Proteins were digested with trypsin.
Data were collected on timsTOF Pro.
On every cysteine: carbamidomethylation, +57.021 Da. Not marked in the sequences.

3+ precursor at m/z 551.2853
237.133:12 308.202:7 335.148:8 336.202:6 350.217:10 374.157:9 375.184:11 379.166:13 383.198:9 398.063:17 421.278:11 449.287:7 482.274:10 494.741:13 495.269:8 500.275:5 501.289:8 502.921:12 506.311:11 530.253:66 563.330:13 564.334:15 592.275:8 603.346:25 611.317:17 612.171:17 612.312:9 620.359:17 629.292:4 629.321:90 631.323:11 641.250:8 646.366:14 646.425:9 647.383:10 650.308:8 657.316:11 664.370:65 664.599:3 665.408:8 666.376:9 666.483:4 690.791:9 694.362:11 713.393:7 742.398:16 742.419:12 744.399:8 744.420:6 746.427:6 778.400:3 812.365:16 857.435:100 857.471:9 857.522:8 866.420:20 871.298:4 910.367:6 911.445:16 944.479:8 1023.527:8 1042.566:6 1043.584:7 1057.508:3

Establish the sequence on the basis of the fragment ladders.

The uncharged mass of the precursor at m/z 551.2853 (3+) is 1650.834 Da.

y ladder as read from the C-terminus, with water plus a proton (19.018) as the base:
y? 374.157: +355.139 = an unread stretch
y? 530.253: +156.096 = R
y? 629.321: +99.068 = V
y? 742.419: +113.098 = L/I
y? 857.435: +115.016 = D
Last y -> MH+ (whole peptide): 794.41 = an unread stretch

b-ion series, N-terminus onward, starting at 1.007 (a proton):
b2 237.133: +236.126 = a gap that fits H + V (order open)
b3 336.202: +99.069 = V
b4 449.287: +113.085 = L/I
b5 506.311: +57.024 = G
b6 563.330: +57.019 = G
b7 664.370: +101.040 = T
b? 1023.527: +359.157 = an unread stretch

Between the cleavages of b 664.370 and y 857.435, by the precursor mass: 131.04 = M

Putting the steps together: [236.126]VLGGTMDLVR[355.139]. This is not a full sequence. Mass does not tell L from I, so L stands for either.

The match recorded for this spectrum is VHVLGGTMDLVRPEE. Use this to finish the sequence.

The gap of 236.126 is VH, calculated 236.127.
The gap of 355.139 is PEE, calculated 355.138.
Whole peptide: calculated 1650.840 Da, measured 1650.834.

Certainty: 0.99
Ion assignments:
374.157,y3+
530.253,y4+
629.321,y5+
742.419,y6+
857.435,y7+
494.741,y8++
237.133,b2+
336.202,b3+
449.287,b4+
506.311,b5+
563.330,b6+
664.370,b7+
1023.527,b10+
611.317,y5-H2O+
650.308,y12-NH3++
646.366,b7-H2O+
744.399,b14-NH3++
308.202,a3+
350.217,int. HVL
482.274,int. VRPE